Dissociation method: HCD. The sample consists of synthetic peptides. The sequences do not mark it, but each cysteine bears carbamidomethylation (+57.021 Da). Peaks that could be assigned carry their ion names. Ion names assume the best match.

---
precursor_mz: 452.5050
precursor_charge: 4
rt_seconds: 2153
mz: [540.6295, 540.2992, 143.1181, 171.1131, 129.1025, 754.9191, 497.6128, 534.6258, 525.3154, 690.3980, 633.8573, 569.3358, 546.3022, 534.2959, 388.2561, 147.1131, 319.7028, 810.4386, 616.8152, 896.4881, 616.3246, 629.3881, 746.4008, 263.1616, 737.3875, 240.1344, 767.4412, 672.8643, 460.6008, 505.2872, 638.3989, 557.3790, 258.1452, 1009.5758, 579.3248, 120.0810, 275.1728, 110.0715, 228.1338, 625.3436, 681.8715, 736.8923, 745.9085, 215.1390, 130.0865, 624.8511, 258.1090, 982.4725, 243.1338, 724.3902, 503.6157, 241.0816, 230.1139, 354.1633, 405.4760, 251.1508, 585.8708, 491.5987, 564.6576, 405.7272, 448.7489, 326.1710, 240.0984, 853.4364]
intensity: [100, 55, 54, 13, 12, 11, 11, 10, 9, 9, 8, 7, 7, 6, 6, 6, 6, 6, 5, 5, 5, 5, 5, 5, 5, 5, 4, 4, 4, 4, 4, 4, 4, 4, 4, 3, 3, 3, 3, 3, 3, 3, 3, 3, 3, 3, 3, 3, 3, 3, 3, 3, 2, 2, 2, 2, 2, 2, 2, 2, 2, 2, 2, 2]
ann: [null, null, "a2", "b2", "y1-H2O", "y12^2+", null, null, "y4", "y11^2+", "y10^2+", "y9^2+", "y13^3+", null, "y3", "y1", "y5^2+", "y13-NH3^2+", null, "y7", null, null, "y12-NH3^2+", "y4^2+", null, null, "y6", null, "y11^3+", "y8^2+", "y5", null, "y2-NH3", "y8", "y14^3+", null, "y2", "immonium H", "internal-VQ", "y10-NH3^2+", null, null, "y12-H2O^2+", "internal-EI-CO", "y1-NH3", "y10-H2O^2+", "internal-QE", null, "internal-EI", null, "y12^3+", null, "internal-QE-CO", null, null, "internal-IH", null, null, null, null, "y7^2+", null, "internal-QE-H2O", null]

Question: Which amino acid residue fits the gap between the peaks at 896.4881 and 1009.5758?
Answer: For a gap of 113.0877, the match is leucine or isoleucine (L/I), with residue mass 113.0841.

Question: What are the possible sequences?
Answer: AVQEIEKLEEIHLQK
Match confidence: 0.99
Alternatives: nothing close

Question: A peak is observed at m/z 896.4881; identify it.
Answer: mz=896.4881; ion=y7; description=the last 7 residues (EEIHLQK), charge 1+